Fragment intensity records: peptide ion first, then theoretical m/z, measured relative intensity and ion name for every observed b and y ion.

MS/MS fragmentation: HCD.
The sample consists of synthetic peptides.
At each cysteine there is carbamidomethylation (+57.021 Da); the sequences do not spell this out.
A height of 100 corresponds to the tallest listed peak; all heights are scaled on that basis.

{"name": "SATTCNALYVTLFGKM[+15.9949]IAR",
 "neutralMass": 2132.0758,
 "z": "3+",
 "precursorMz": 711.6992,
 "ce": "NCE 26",
 "MZ": [159.08, 175.12, 260.12, 361.17, 419.73, 506.28, 526.80, 576.33, 657.87, 691.39, 714.41, 749.93, 806.95, 886.96, 937.49, 988.01, 1052.59, 1151.66],
 "intensity": [35, 3, 19, 3, 1, 3, 4, 5, 17, 15, 24, 24, 59, 100, 84, 51, 9, 3],
 "annotation": ["b2+", "y1+", "b3+", "b4+", "y7++", "y4+", "y9++", "y10++", "y11++", "y6+", "y12++", "y13++", "y14++", "y15++", "y16++", "y17++", "y9+", "y10+"]}

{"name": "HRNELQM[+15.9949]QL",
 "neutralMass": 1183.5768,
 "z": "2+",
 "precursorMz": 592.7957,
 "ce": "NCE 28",
 "MZ": [260.16, 294.17, 389.70, 407.20, 408.21, 463.22, 527.25, 535.25, 537.25, 648.34, 650.34, 778.40, 925.43, 1047.53, 1053.49],
 "intensity": [18, 14, 33, 26, 5, 65, 100, 9, 25, 4, 42, 77, 46, 11, 7],
 "annotation": ["y2+", "b2+", "b6++", "y3+", "b3+", "b7++", "b8++", "y4+", "b4+", "y5+", "b5+", "b6+", "b7+", "y8+", "b8+"]}

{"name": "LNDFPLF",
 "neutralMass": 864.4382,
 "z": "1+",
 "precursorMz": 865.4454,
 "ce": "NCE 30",
 "MZ": [228.13, 279.17, 343.16, 376.22, 490.23, 523.29, 587.28, 700.37],
 "intensity": [7, 5, 42, 100, 11, 12, 10, 7],
 "annotation": ["b2+", "y2+", "b3+", "y3+", "b4+", "y4+", "b5+", "b6+"]}

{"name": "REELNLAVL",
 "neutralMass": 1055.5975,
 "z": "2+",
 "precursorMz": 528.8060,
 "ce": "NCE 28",
 "MZ": [132.10, 231.17, 321.66, 378.21, 413.72, 415.19, 528.28, 642.32, 755.40, 826.44, 925.51],
 "intensity": [8, 19, 6, 25, 15, 1, 2, 35, 37, 100, 18],
 "annotation": ["y1+", "y2+", "b5++", "b6++", "b7++", "b3+", "b4+", "b5+", "b6+", "b7+", "b8+"]}

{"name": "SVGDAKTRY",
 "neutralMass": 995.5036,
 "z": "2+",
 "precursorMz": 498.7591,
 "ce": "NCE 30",
 "MZ": [187.11, 244.13, 284.17, 319.68, 338.18, 359.16, 377.20, 405.71, 408.22, 430.19, 439.23, 455.24, 567.32, 638.36, 753.39, 810.41],
 "intensity": [39, 5, 1, 18, 3, 5, 7, 76, 5, 2, 13, 18, 17, 28, 9, 100],
 "annotation": ["b2+", "b3+", "y4++", "y5++", "y2+", "b4+", "y6++", "y7++", "b8++", "b5+", "y3+", "y8++", "y4+", "y5+", "y6+", "y7+"]}

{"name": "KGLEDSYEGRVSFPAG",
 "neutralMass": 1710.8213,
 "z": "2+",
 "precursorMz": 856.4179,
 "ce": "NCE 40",
 "MZ": [147.08, 186.12, 244.13, 299.21, 391.20, 428.25, 543.28, 568.27, 630.31, 661.32, 733.40, 790.42, 793.37, 919.46, 922.42, 1082.53, 1135.54, 1169.56, 1284.59, 1321.64, 1413.63, 1583.73],
 "intensity": [6, 22, 100, 17, 12, 12, 12, 8, 3, 6, 7, 47, 5, 19, 4, 19, 3, 56, 24, 2, 8, 3],
 "annotation": ["y2+", "b2+", "y3+", "b3+", "y4+", "b4+", "b5+", "b10++", "b6+", "b12++", "y7+", "y8+", "b7+", "y9+", "b8+", "y10+", "b10+", "y11+", "y12+", "b12+", "y13+", "y15+"]}

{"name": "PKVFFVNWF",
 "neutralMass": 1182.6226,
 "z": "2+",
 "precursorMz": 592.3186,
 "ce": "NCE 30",
 "MZ": [166.09, 226.15, 325.22, 352.17, 416.74, 466.21, 472.29, 509.78, 619.36, 718.43, 832.47, 1018.55],
 "intensity": [84, 44, 30, 50, 9, 8, 23, 8, 37, 55, 100, 27],
 "annotation": ["y1+", "b2+", "b3+", "y2+", "b7++", "y3+", "b4+", "b8++", "b5+", "b6+", "b7+", "b8+"]}

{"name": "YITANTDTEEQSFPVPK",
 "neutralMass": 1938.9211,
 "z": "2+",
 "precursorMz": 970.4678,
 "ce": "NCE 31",
 "MZ": [147.11, 244.17, 277.15, 343.23, 378.20, 440.29, 449.24, 563.28, 587.36, 664.33, 674.39, 746.35, 779.36, 802.45, 880.40, 931.49, 1060.53, 1161.58, 1276.61, 1377.65, 1491.70, 1562.73, 1663.78],
 "intensity": [6, 100, 50, 4, 24, 56, 6, 3, 13, 1, 18, 1, 2, 13, 1, 17, 13, 23, 26, 25, 21, 9, 8],
 "annotation": ["y1+", "y2+", "b2+", "y3+", "b3+", "y4+", "b4+", "b5+", "y5+", "b6+", "y6+", "y13++", "b7+", "y7+", "b8+", "y8+", "y9+", "y10+", "y11+", "y12+", "y13+", "y14+", "y15+"]}

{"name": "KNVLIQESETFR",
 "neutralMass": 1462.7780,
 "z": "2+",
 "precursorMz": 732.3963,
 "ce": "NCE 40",
 "MZ": [175.12, 243.15, 322.19, 342.21, 423.24, 455.30, 552.28, 568.38, 639.31, 768.35, 896.41, 1009.49, 1122.58, 1221.65, 1335.69],
 "intensity": [63, 36, 19, 33, 39, 24, 7, 5, 63, 34, 88, 100, 81, 36, 24],
 "annotation": ["y1+", "b2+", "y2+", "b3+", "y3+", "b4+", "y4+", "b5+", "y5+", "y6+", "y7+", "y8+", "y9+", "y10+", "y11+"]}

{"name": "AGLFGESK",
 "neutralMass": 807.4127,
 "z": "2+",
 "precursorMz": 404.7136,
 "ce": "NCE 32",
 "MZ": [129.07, 147.11, 234.14, 242.15, 284.14, 340.68, 363.19, 420.21, 567.28, 680.36, 737.38],
 "intensity": [11, 10, 58, 10, 5, 2, 9, 60, 100, 11, 26],
 "annotation": ["b2+", "y1+", "y2+", "b3+", "y5++", "y6++", "y3+", "y4+", "y5+", "y6+", "y7+"]}